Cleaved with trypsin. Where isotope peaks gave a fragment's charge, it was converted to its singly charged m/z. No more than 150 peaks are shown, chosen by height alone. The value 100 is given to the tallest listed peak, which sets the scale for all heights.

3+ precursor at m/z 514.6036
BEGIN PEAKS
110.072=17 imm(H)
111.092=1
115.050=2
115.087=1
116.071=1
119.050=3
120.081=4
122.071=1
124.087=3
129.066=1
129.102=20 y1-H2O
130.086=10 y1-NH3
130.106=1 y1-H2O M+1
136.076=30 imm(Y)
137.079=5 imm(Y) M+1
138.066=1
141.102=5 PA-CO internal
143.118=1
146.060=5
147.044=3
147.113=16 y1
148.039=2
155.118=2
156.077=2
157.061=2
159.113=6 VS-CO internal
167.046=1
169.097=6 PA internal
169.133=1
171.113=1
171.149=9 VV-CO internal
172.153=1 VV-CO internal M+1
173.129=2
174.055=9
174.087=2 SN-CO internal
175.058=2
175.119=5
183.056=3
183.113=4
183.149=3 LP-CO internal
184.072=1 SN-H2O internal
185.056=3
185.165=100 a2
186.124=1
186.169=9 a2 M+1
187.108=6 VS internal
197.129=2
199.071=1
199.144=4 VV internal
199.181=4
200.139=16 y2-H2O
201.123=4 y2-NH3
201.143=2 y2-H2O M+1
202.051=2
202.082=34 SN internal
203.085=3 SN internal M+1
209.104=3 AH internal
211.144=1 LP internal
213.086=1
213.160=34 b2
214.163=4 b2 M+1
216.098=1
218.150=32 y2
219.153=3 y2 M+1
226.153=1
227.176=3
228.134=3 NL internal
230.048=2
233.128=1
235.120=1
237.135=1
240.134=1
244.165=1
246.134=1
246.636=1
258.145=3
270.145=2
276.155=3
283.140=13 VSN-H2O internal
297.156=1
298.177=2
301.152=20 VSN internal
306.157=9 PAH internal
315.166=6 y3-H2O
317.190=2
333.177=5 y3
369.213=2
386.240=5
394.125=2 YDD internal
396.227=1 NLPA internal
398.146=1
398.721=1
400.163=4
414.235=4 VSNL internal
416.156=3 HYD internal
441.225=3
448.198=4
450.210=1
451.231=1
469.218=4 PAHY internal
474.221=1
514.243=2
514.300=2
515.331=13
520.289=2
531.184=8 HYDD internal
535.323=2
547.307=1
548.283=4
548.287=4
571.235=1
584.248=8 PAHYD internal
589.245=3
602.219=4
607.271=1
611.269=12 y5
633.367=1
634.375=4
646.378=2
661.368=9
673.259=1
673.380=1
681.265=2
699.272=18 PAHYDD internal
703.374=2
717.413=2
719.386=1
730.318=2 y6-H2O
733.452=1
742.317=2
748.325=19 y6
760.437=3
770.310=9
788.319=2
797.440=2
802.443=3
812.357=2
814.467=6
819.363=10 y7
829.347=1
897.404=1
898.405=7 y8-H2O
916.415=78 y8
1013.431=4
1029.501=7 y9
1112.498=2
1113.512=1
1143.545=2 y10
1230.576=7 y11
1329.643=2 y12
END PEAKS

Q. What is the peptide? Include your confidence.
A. LVVSNLPAHYDDAK (confidence 99%)

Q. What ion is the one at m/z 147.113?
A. The peak at m/z 147.113 is assigned to y1, which represents the last residue (K), charge 1+.

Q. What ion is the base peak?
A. m/z 185.165 represents a2, namely the first 2 residues (LV), charge 1+, minus CO.

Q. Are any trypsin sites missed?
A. No.